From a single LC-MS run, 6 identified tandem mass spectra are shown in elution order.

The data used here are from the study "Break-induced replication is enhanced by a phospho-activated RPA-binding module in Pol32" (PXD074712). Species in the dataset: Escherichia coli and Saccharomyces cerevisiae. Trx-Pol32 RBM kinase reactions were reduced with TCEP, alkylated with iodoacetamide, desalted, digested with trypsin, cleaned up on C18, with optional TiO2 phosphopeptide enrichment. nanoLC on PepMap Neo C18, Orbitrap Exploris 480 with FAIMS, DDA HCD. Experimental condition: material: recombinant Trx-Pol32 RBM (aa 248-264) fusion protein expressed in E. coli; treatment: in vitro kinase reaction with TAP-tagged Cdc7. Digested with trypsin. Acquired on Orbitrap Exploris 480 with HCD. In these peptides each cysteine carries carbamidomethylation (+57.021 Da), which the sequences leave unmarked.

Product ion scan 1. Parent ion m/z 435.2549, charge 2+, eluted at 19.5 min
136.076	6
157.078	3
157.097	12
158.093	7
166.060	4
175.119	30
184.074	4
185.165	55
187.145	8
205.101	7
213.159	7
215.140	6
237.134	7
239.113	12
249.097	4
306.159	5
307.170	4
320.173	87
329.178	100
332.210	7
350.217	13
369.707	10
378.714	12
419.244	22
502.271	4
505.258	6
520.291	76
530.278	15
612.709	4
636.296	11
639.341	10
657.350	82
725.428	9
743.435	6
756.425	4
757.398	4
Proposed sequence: LVHTLMR - 99%
Molecular formula: C38H68N12O9S | Bonds covered: 6 of 6 | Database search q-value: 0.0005
Fragment assignments: y1-NH3 at 158.09 | y1 at 175.12 | a2 at 185.17 | internal-TL-CO at 187.15 | b2 at 213.16 | internal-TL at 215.14 | internal-VH at 237.13 | internal-HT at 239.11 | y2 at 306.16 | y5-H2O++ at 320.17 | y5++ at 329.18 | b3-H2O at 332.21 | b3 at 350.22 | y6-H2O++ at 369.71 | y6++ at 378.71 | y3 at 419.24 | y4 at 520.29 | y5-H2O at 639.34 | y5 at 657.35 | y6 at 756.43

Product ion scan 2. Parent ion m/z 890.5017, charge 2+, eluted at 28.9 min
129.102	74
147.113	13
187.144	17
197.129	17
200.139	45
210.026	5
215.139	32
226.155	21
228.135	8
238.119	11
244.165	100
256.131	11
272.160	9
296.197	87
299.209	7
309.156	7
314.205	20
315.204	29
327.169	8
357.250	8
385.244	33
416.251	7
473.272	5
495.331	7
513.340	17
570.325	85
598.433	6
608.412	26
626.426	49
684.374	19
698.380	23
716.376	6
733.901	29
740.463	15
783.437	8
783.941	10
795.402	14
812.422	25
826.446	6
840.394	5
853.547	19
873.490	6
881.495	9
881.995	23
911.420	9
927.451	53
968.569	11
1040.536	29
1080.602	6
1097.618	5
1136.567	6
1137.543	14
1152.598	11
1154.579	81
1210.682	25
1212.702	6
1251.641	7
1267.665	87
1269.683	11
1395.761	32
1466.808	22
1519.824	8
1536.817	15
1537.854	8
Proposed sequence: LTVAKLNIDQNPGTAPK - 99%
Molecular formula: C78H134N22O25 | Bonds covered: 15 of 16 | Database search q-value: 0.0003
Fragment assignments: y1-H2O at 129.10 | y1 at 147.11 | a2 at 187.14 | b2-H2O at 197.13 | internal-AK at 200.14 | b2 at 215.14 | y2-H2O at 226.16 | internal-LN at 228.14 | internal-PGT-H2O at 238.12 | y2 at 244.17 | internal-PGT at 256.13 | internal-TVA at 272.16 | b3-H2O at 296.20 | internal-VAK at 299.21 | b3 at 314.21 | y3 at 315.20 | a4 at 357.25 | b4 at 385.24 | y4 at 416.25 | y5 at 473.27 | b5-H2O at 495.33 | b5 at 513.34 | y6 at 570.33 | b6-H2O at 608.41 | b6 at 626.43 | y7 at 684.37 | y13++ at 698.38 | y14++ at 733.90 | b7 at 740.46 | y15++ at 783.44 | y15++ 13C at 783.94 | y8-NH3 at 795.40 | y8 at 812.42 | b8 at 853.55 | precursor-H2O++ at 881.50 | precursor-NH3++ at 882.00 | y9 at 927.45 | b9 at 968.57 | y10 at 1040.54 | y11-H2O at 1136.57 | y11-NH3 at 1137.54 | y11 at 1154.58 | b11 at 1210.68 | y12 at 1267.67 | y13 at 1395.76 | y14 at 1466.81 | b15-NH3 at 1519.82 | b15 at 1536.82

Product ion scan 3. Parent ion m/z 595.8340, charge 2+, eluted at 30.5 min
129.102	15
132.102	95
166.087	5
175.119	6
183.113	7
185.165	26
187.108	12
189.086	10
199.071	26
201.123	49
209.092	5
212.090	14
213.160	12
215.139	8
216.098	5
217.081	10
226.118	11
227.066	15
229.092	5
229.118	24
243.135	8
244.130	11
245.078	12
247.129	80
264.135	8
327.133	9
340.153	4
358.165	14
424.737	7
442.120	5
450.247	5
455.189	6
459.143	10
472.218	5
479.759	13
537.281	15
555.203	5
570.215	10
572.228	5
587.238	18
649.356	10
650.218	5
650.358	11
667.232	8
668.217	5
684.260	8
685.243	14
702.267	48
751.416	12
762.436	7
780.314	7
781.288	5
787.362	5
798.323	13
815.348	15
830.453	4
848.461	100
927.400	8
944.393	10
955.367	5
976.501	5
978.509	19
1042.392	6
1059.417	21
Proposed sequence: VLSEITSSLNK - 90%
Molecular formula: C51H91N13O19 | Bonds covered: 3 of 10 | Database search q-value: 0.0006
Fragment assignments: y1-H2O at 129.10 | a2 at 185.17 | b2 at 213.16 | y2-NH3 at 244.13 | y6 at 649.36 | y7 at 762.44 | y9 at 978.51
Likely co-fragmented peptide: DTQPTLSFQR/2 at m/z 596.80, with y1 at 175.12 | b2 at 217.08 | y3 at 450.25 | y4 at 537.28 | y5 at 650.36 | y7 at 848.46

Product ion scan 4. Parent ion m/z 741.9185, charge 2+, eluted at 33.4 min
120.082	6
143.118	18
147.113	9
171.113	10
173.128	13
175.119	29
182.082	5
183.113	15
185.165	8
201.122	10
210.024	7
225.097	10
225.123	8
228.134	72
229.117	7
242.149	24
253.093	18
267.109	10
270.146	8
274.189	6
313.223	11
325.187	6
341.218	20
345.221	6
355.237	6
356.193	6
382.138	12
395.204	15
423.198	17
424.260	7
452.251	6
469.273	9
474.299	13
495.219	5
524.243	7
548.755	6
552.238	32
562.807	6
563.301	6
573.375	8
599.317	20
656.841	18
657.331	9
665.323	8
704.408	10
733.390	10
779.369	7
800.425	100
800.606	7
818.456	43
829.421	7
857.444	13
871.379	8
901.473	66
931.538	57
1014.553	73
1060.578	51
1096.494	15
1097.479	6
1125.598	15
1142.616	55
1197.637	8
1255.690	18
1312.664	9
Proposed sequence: GAVIQLTPQTEAVR - 99%
Molecular formula: C64H111N19O21 | Bonds covered: 8 of 13 | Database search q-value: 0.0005
Fragment assignments: internal-AV-CO at 143.12 | internal-AV at 171.11 | y1 at 175.12 | b3 at 228.13 | internal-IQ at 242.15 | y2 at 274.19 | a4 at 313.22 | b4 at 341.22 | y3 at 345.22 | b5-NH3 at 452.25 | b5 at 469.27 | y10-H2O++ at 562.81 | y10-NH3++ at 563.30 | y13-H2O++ at 704.41 | y7 at 800.43 | y8 at 901.47 | y9 at 1014.55 | y10-NH3 at 1125.60 | y10 at 1142.62 | y11 at 1255.69

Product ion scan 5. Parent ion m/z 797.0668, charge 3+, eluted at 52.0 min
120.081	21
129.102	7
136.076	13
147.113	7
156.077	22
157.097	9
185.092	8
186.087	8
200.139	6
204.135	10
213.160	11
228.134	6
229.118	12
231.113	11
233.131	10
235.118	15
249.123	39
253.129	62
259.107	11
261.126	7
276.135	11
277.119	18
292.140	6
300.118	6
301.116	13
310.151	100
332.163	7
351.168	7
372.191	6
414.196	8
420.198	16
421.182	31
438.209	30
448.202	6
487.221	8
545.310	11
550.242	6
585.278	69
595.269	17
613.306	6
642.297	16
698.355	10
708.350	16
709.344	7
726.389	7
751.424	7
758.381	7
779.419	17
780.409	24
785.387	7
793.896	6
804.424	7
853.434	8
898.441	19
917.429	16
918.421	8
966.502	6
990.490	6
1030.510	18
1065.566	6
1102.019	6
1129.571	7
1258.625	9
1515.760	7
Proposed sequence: RPDLMIDGPLQYDAAVMADVAK - 90%
Molecular formula: C104H169N27O33S2 | Bonds covered: 6 of 21 | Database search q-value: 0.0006
Fragment assignments: y1-H2O at 129.10 | imm. Y at 136.08 | y1 at 147.11 | y2-H2O at 200.14 | b4-NH3++ at 233.13 | b5 at 613.31 | b6 at 726.39 | y8 at 804.42 | b8 at 898.44 | y10 at 990.49

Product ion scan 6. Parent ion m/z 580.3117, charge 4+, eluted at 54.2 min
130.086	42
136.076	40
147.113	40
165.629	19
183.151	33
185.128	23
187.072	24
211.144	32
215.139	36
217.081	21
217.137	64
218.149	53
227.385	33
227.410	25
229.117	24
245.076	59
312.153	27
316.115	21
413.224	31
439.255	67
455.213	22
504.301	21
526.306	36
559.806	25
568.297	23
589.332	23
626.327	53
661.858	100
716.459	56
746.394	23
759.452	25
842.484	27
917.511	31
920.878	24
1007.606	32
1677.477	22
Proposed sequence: MIAPILDEIADEYQGKLTVAK - 90%
Molecular formula: C104H172N24O33S | Bonds covered: 8 of 20 | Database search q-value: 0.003
Fragment assignments: y1-NH3 at 130.09 | imm. Y at 136.08 | y1 at 147.11 | internal-PI-CO at 183.15 | internal-IA at 185.13 | internal-AD at 187.07 | internal-PI at 211.14 | internal-LT at 215.14 | internal-DE-CO at 217.08 | a2 at 217.14 | y2 at 218.15 | internal-LD at 229.12 | internal-DE at 245.08 | internal-ADE at 316.12 | b4 at 413.22 | internal-PILD at 439.26 | y9++ at 504.30 | b5 at 526.31 | y10-H2O++ at 559.81 | internal-PILDE at 568.30 | y11++ at 626.33 | y12++ at 661.86 | y7 at 716.46 | y9 at 1007.61